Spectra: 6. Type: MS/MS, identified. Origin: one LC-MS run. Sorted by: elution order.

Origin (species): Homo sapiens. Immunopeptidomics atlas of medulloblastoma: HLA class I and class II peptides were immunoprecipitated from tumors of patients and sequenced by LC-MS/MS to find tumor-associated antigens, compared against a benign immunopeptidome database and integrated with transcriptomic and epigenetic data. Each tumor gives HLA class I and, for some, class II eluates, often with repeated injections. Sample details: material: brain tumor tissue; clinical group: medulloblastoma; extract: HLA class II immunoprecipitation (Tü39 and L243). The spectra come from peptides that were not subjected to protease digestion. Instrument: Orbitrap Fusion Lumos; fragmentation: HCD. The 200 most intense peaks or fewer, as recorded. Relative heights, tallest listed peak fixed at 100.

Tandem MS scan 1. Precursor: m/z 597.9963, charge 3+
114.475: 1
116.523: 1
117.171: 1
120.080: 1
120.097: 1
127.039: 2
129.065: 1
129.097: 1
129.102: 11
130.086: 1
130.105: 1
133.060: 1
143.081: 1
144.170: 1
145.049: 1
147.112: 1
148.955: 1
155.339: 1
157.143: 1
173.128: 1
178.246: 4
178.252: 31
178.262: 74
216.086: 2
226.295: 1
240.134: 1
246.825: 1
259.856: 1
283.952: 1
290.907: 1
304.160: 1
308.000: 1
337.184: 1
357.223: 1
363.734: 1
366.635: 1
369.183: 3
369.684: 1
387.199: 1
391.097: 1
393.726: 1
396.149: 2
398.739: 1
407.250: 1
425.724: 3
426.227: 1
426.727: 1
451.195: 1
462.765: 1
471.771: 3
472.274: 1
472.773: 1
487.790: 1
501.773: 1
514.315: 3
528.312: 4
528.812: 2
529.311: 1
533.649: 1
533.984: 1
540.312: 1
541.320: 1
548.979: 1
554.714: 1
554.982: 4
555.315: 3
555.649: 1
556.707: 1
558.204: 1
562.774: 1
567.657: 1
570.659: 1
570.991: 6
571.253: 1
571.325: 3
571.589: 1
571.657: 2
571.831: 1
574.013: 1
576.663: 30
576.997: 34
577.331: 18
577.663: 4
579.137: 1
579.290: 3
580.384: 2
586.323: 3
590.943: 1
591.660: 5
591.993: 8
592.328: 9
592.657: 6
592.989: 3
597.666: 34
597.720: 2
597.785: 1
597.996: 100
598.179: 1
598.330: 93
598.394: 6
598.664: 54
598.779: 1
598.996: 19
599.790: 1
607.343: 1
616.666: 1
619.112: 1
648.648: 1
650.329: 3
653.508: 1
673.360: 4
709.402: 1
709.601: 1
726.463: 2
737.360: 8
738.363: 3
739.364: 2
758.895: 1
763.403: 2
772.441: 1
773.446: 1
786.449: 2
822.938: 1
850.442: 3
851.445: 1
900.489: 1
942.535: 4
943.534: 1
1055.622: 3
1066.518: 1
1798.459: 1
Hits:
  ISRIKQSELSAKM[Oxidation]RE	99%
Fragment assignments:
597.996: parent+++
598.330: parent+++ iso1
598.664: parent+++ iso2
576.997: parent-CH4SO+++ iso1
576.663: parent-CH4SO+++
598.996: parent+++ iso3
577.331: parent-CH4SO+++ iso2
592.328: parent-H2O+++ iso1
591.993: parent-H2O+++
737.360: y6
592.657: parent-H2O+++ iso2
577.663: parent-CH4SO+++ iso3
942.535: b8
528.312: b9++
673.360: y6-CH4SO
471.771: b8++
592.989: parent-H2O+++ iso3
850.442: y7
1055.622: b9
425.724: y7++
650.329: y5
738.363: y6 iso1
579.290: y4
369.183: y6++
580.384: b5-H2O
528.812: b9++ iso1
726.463: b6
739.364: y6 iso2
786.449: y7-CH4SO
393.726: y7-CH4SO++
529.311: b9++ iso2
943.534: b8 iso1
363.734: b6++
426.227: y7++ iso1
851.445: y7 iso1
1066.518: y9
472.274: b8++ iso1
451.195: y3
357.223: b3
173.128: a2
369.684: y6++ iso1
607.343: b11++
462.765: b8-H2O++
472.773: b8++ iso2
387.199: y3-CH4SO
337.184: y6-CH4SO++
398.739: b7-NH3++
407.250: b7++
426.727: y7++ iso2
304.160: y2

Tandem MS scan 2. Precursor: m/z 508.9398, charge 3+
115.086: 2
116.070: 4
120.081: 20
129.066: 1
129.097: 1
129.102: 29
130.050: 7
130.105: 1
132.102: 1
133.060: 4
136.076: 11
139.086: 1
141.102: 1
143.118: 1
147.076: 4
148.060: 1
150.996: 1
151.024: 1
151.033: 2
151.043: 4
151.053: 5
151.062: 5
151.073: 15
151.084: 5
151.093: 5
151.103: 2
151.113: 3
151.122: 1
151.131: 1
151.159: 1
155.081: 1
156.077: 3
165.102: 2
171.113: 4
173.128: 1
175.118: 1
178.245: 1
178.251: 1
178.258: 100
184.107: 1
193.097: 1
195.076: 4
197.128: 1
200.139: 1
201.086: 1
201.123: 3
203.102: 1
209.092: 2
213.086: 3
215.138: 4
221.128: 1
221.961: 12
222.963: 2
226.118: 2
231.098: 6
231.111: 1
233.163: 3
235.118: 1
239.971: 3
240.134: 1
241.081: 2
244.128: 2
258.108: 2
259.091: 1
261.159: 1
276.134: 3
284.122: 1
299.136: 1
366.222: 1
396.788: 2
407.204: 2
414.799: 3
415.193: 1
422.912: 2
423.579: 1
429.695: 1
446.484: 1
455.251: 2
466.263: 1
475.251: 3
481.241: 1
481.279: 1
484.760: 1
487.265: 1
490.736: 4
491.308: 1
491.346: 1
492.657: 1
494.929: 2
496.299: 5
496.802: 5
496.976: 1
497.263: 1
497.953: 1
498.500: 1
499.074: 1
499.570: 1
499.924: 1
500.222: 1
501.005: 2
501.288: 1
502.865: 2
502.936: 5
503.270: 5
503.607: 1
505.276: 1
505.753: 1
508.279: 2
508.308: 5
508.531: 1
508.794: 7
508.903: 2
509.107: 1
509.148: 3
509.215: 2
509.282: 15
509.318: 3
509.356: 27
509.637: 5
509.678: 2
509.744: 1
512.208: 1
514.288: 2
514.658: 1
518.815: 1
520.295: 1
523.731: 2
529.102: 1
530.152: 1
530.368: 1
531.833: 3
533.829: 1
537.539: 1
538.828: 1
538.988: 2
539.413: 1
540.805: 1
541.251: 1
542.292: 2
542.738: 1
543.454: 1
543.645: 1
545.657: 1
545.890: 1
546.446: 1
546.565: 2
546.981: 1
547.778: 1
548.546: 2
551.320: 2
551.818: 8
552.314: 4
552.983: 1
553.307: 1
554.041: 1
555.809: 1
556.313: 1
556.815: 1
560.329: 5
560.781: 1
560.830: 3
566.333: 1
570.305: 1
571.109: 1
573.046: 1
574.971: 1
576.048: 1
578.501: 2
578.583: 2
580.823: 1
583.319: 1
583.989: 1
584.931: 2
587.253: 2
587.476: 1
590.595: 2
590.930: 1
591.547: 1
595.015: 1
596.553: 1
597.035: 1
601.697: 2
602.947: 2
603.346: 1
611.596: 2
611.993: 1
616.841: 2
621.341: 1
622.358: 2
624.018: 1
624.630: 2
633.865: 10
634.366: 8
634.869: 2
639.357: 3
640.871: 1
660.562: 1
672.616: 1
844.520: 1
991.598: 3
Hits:
  EEFQFIKKAKEQ	99%
Fragment assignments:
120.081: F immonium
633.865: y10++
634.366: y10++ iso1
551.818: y9-NH3++
130.050: y1-NH3
231.098: a2
496.299: y8++
496.802: y8++ iso1
560.329: y9++
502.936: parent-H2O+++
503.270: parent-H2O+++ iso1
147.076: y1
475.251: y4
560.830: y9++ iso1
991.598: y8
258.108: y2-H2O
551.320: y9-H2O++
241.081: b2-H2O
422.912: y10+++
616.841: b10-NH3++
634.869: y10++ iso2
366.222: y6++
129.066: y1-H2O
603.346: y5
844.520: y7
503.607: parent-H2O+++ iso2
259.091: b2

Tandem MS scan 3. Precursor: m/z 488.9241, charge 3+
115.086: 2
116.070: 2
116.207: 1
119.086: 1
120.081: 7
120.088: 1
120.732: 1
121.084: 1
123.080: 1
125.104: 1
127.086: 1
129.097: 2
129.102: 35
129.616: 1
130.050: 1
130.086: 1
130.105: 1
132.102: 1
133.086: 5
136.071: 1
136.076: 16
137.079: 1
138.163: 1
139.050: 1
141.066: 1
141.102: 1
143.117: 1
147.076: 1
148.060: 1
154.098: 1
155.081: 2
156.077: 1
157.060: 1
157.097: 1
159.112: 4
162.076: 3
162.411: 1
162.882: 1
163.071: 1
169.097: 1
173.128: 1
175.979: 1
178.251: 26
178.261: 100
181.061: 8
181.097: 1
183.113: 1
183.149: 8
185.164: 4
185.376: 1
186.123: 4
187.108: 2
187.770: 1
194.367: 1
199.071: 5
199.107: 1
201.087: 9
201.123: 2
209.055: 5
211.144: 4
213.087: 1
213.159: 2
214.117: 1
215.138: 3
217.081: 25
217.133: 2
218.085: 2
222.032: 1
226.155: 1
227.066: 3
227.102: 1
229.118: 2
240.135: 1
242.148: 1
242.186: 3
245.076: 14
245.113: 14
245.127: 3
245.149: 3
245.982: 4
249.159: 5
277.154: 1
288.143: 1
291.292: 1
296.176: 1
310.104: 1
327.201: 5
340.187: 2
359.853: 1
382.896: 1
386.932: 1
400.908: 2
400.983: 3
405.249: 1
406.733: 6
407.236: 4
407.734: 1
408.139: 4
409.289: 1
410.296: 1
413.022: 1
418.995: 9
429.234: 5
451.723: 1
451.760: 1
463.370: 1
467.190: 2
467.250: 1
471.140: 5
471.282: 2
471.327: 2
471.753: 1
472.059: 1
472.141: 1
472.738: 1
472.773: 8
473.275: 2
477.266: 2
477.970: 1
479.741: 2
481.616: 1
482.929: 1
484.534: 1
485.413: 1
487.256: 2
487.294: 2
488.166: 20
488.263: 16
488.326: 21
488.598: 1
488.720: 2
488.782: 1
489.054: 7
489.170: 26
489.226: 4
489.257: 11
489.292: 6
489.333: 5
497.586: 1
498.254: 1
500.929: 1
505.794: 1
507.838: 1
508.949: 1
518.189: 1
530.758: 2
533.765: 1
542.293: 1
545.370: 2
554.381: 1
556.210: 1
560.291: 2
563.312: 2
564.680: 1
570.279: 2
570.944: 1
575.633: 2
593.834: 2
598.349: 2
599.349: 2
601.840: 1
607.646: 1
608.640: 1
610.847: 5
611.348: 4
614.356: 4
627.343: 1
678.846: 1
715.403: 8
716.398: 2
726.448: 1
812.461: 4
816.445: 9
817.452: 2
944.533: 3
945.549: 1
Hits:
  DEYLKTTGKPIEA	99%
Fragment assignments:
217.081: a2
136.076: Y immonium
245.076: b2
201.087: y2-H2O
816.445: y8
715.403: y7
472.773: y9++
429.234: y4
610.847: y11++
408.139: b3
614.356: y6
611.348: y11++ iso1
227.066: b2-H2O
944.533: y9
817.452: y8 iso1
473.275: y9++ iso1
218.085: a2 iso1
340.187: int(PIE)
601.840: y11-H2O++
405.249: int(YLK)
137.079: Y immonium iso1

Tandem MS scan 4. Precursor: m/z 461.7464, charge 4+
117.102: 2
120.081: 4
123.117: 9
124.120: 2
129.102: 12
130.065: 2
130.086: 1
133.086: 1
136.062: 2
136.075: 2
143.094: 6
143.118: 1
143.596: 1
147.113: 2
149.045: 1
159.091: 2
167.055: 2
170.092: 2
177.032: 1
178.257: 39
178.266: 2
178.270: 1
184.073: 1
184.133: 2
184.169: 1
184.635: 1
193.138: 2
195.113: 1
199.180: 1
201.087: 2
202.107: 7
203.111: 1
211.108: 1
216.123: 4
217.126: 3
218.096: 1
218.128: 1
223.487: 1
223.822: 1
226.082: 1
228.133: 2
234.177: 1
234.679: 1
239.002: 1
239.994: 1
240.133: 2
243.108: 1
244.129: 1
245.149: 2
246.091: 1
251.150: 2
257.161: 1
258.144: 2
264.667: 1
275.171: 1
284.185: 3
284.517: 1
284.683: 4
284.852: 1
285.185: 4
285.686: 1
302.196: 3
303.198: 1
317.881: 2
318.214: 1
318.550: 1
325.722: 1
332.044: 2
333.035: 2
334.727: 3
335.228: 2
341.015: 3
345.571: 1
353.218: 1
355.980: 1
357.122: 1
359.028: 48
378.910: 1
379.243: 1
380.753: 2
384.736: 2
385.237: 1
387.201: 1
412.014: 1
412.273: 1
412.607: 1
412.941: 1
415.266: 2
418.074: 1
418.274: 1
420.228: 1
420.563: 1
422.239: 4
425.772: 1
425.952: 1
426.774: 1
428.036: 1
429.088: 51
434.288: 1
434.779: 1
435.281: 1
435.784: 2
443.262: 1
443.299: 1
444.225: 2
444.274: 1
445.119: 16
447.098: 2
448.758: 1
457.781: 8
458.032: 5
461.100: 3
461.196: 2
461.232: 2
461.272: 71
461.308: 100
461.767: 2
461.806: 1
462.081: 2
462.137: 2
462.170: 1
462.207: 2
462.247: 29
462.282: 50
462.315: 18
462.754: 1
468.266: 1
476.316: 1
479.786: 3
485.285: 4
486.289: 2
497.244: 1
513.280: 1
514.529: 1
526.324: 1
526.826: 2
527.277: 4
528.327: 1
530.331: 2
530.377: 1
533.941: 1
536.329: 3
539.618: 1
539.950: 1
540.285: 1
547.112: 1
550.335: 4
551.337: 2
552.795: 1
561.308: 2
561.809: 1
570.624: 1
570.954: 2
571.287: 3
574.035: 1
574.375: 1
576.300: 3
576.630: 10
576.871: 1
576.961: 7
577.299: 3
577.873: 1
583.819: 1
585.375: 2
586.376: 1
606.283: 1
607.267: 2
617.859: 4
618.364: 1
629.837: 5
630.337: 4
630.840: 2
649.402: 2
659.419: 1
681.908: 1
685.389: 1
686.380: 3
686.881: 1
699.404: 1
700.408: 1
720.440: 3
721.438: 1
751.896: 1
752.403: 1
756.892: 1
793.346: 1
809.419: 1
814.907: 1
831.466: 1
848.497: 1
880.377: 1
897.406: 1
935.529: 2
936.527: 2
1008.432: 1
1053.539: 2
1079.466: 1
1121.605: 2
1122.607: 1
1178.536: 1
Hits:
  VQNMLHWSQAVKFQK	90%
Fragment assignments:
129.102: y1-H2O
629.837: y10++
120.081: F immonium
550.335: y4
422.239: y3
630.337: y10++ iso1
720.440: y6
686.380: y11++
228.133: b2
159.091: W immonium
649.402: y5
935.529: y8
1121.605: y9
561.308: y9++
147.113: y1
936.527: y8 iso1
551.337: y4 iso1
258.144: y2-NH3
630.840: y10++ iso2
211.108: b2-NH3
686.881: y11++ iso1
1122.607: y9 iso1
1178.536: b10-NH3
539.618: y13+++
130.086: y1-NH3
257.161: y2-H2O
721.438: y6 iso1
275.171: y2
751.896: y12++
420.228: y10+++
561.809: y9++ iso1
848.497: y7
540.285: y13+++ iso2
539.950: y13+++ iso1
420.563: y10+++ iso1
752.403: y12++ iso1
552.795: y9-NH3++
831.466: y7-NH3
468.266: y8++

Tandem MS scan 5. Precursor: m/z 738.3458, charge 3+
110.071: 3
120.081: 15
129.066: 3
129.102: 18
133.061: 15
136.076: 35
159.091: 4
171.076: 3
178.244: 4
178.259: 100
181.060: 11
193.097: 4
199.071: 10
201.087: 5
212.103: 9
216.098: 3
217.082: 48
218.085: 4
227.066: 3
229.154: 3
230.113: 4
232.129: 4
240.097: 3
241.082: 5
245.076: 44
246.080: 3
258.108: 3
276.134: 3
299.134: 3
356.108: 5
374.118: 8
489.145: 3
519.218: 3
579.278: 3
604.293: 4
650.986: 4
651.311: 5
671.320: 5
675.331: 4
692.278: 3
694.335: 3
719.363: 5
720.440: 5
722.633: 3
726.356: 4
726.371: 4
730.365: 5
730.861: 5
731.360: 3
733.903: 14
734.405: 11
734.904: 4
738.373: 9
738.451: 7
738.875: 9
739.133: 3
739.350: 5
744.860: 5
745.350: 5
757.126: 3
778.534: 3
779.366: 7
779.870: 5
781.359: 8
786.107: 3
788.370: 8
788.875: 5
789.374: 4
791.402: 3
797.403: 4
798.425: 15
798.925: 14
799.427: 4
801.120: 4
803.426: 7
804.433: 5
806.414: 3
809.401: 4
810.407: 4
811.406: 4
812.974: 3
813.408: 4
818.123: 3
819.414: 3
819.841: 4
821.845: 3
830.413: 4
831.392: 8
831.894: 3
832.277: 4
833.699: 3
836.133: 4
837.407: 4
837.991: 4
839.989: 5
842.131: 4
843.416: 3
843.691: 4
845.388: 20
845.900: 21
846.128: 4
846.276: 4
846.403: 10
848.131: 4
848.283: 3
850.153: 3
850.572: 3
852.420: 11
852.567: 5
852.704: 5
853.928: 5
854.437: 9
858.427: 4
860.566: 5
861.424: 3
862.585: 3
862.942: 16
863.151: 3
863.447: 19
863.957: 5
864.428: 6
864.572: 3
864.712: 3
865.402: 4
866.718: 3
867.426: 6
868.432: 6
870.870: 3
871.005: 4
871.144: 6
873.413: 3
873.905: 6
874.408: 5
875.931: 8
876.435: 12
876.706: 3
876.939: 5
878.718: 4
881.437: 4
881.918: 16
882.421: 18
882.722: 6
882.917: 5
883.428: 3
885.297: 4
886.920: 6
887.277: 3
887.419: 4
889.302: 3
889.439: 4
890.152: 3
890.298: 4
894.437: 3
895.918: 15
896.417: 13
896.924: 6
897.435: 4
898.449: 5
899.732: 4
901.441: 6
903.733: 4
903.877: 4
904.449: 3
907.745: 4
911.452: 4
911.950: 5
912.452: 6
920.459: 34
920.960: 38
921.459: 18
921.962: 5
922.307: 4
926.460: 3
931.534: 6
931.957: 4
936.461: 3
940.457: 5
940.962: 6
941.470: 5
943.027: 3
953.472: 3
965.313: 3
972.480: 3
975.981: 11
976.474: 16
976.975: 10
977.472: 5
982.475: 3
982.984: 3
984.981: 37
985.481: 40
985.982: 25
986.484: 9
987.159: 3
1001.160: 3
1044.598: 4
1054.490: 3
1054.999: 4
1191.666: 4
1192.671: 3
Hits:
  DEEDEEFQFIKKAKEQEA	99%
Fragment assignments:
217.082: a2
245.076: b2
985.481: y16++ iso1
920.960: y15++ iso1
984.981: y16++
920.459: y15++
985.982: y16++ iso2
863.447: y14++ iso1
921.459: y15++ iso2
862.942: y14++
976.474: y16-NH3++
120.081: F immonium
798.425: y13++
798.925: y13++ iso1
733.903: y12++
734.405: y12++ iso1
975.981: y16-H2O++
976.975: y16-NH3++ iso1
854.437: y14-NH3++
986.484: y16++ iso3
374.118: b3
803.426: y7
912.452: y15-NH3++ iso1
356.108: b3-H2O
911.950: y15-NH3++
201.087: y2-H2O
804.433: y7 iso1
921.962: y15++ iso3
977.472: y16-NH3++ iso2
604.293: y5
799.427: y13++ iso2
1044.598: y9
1191.666: y10
911.452: y15-H2O++
218.085: a2 iso1
734.904: y12++ iso2
675.331: y6
489.145: b4
227.066: b2-H2O
246.080: b2 iso1
1192.671: y10 iso1

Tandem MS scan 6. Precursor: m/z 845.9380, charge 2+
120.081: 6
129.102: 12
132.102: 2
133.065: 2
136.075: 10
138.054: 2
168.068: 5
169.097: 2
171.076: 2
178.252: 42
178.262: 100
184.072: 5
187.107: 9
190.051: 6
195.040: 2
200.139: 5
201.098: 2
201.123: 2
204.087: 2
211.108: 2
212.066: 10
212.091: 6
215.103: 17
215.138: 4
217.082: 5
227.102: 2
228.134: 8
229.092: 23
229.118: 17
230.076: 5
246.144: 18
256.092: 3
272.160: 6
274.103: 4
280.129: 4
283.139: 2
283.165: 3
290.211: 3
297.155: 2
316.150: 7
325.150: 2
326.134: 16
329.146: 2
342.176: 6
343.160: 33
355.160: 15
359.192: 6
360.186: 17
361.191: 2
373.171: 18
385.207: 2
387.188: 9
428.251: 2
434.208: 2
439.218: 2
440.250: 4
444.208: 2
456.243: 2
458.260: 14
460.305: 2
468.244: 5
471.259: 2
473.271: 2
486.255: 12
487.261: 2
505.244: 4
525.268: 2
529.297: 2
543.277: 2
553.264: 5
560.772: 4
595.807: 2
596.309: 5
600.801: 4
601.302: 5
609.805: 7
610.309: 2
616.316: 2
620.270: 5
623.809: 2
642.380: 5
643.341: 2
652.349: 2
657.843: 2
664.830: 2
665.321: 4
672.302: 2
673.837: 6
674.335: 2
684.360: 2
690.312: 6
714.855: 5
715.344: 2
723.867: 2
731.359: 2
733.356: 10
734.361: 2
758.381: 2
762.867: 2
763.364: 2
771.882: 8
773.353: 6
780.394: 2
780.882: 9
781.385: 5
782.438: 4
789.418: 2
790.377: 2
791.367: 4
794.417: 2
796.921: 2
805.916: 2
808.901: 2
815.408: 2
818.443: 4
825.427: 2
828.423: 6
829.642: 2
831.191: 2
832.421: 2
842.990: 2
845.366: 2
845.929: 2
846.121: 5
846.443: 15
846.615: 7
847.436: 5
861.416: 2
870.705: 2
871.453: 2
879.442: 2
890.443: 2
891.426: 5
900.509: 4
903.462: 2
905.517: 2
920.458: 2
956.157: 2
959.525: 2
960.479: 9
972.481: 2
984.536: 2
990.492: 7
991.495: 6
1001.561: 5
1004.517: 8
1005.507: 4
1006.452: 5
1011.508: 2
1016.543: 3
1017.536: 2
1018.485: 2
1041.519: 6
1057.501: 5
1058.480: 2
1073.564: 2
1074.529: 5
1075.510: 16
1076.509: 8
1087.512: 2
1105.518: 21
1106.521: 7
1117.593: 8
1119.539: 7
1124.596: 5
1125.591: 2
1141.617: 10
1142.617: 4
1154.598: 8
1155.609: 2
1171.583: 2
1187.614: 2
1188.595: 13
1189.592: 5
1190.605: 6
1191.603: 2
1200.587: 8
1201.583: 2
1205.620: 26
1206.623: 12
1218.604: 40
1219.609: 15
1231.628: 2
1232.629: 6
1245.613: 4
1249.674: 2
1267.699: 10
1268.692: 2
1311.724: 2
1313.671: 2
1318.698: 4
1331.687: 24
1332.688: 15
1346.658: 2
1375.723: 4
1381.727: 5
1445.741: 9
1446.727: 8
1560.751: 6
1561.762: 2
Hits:
  VDTGIGM[Oxidation]TKADLINNL	99%
Fragment assignments:
1218.604: b12
343.160: y3-NH3
1205.620: y11
1331.687: b13
229.092: int(NN)
1105.518: b11
246.144: y2
373.171: b4
215.103: b2
229.118: y2-NH3
360.186: y3
1219.609: b12 iso1
355.160: b4-H2O
1332.688: b13 iso1
458.260: a5
1188.595: y11-NH3
1206.623: y11 iso1
486.255: b5
1141.617: y11-CH4SO
187.107: a2
1445.741: b14
387.188: int(DTGI)
228.134: y2-H2O
1200.587: b12-H2O
771.882: b15-NH3++
1154.598: b12-CH4SO
1106.521: b11 iso1
609.805: b12++
316.150: b3
990.492: b10
342.176: y3-H2O
991.495: b10 iso1
1190.605: a12
690.312: b7
1041.519: b11-CH4SO
773.353: b8-H2O
272.160: int(TGI)
553.264: b11++
1189.592: y11-NH3 iso1
468.244: b5-H2O
714.855: b14-NH3++
1381.727: b14-CH4SO
200.139: int(KA)
601.302: b12-H2O++ iso1
1001.561: y9
217.082: int(DT)
1375.723: y13
791.367: b8
1142.617: y11-CH4SO iso1
900.509: y8
1318.698: y12
600.801: b12-H2O++
274.103: int(DTG)
256.092: int(DTG-H2O)
1191.603: a12 iso1
780.394: b15++
610.309: b12++ iso1
672.302: b7-H2O
428.251: int(KADL)
972.481: b10-H2O
1187.614: y11-H2O
1311.724: y13-CH4SO
1155.609: b12-CH4SO iso1
525.268: b6-H2O
456.243: y4-NH3
763.364: a8
1313.671: b13-H2O
201.098: int(NN-CO)
984.536: y9-NH3
1201.583: b12-H2O iso1
543.277: b6
434.208: int(GM[Oxidation]TK)
487.261: b5 iso1
473.271: y4
1087.512: b11-H2O
361.191: y3 iso1
684.360: y6-NH3
132.102: y1